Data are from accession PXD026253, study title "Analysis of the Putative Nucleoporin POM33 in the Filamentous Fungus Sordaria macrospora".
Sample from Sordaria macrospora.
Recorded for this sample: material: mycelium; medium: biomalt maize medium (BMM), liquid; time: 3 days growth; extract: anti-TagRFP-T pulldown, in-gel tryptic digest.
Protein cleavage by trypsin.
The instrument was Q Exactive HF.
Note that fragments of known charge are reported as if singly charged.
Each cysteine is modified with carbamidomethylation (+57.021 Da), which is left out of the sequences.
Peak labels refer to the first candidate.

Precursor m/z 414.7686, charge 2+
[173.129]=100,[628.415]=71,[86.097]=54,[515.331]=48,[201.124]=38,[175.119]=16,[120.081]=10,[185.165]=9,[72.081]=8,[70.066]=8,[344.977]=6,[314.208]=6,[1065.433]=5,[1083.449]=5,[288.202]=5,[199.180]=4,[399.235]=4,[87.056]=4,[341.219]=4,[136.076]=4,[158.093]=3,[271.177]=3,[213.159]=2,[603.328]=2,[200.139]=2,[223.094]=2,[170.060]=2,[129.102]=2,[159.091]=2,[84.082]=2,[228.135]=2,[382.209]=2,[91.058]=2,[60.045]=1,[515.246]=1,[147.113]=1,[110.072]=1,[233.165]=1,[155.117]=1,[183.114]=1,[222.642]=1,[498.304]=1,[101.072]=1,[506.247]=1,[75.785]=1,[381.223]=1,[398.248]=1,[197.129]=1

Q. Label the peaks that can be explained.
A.
| m/z | ion |
|---|---|
| 175.119 | y1 |
| 288.202 | y2 |
| 515.331 | y4 |
| 628.415 | y5 |
| 201.124 | b2 |
| 314.208 | b3 |
| 158.093 | y1-17 |
| 271.177 | y2-17 |
| 398.248 | y3-18 |
| 399.235 | y3-17 |
| 498.304 | y4-17 |
| 183.114 | b2-18 |
| 60.045 | a1 |
| 173.129 | a2 |
| 185.165 | int. LV-28 |
| 200.139 | int. VQ-28 |
| 213.159 | int. LV |
| 228.135 | int. VQ |
| 341.219 | int. LVQ |
| 72.081 | imm. V |
| 86.097 | imm. L/I |
| 101.072 | imm. Q |

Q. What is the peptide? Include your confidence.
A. {"SLLVQLR": 0.90}